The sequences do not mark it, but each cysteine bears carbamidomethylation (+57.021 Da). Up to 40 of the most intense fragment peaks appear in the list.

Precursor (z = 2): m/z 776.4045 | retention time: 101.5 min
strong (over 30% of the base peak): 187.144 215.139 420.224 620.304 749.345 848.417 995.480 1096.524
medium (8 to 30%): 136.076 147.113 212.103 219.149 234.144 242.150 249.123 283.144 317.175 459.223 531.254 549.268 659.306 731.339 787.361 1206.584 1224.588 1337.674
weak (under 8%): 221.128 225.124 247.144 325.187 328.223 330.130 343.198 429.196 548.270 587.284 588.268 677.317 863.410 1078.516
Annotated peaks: y1 +K (147.113), y2 +S (234.144), y3 +W (420.224), y4 +E (549.268), y5 +A (620.304), y6 +E (749.345), y7 +V (848.417), y8 +F (995.480), y9 +T (1096.524), y10 +Q (1224.588), y11 +I (1337.674), b2 +TL (215.139), b3 +I (328.223), y4-H2O (531.254), y6-H2O (731.339), y9-H2O (1078.516), y10-H2O (1206.584), a2 (187.144), int. FV-CO (219.149), int. TF-CO (221.128), int. IQ (242.150), int. FV (247.144), int. TF (249.123), int. IQT-H2O (325.187), int. EAE (330.130), int. IQT (343.198), int. VEAE (429.196)
Suggested sequence: TLIQTFVEAEWSK (prob. 99%)
Calculated mass: 1550.7981 Da
Matched intensity: 84%
Bond coverage: 11 of 12
Measured neutral mass: 1550.794 Da

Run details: Cleaved with trypsin. The mass spectrometer used for acquisition was Orbitrap Fusion Lumos.